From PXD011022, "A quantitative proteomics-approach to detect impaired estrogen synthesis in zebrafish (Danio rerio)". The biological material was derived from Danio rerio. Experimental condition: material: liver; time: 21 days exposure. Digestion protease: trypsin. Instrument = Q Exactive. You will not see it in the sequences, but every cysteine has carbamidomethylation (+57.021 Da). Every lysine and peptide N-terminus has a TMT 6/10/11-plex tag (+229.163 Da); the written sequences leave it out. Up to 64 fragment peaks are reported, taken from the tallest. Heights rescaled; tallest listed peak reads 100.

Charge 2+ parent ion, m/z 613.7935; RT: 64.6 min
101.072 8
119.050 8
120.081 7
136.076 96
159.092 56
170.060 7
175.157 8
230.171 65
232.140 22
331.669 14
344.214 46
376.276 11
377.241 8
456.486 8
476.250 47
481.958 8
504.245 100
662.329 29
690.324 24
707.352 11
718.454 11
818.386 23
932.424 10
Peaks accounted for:
m/z 344.214: b1
m/z 504.245: b2
m/z 690.324: b3
m/z 818.386: b4
m/z 932.424: b5
m/z 476.250: a2
m/z 662.329: a3
m/z 101.072: Q immonium
m/z 136.076: Y immonium
m/z 159.092: W immonium
m/z 230.171: tag ion
Candidates, best first:
#1 NCWQNYL (confidence 0.95)
Modifications: only the fixed ones; Elemental formula: C52[13C]4H80N13[15N]O15S; Calculated monoisotopic mass: 1225.5753 Da; Matched intensity: 80%; Cleavages seen: 5 of 6; Protein: Cytochrome c oxidase subunit (cox6b1, Q6DH63); Measured neutral mass: 1225.572 Da; Specificity: one end was not made by the enzyme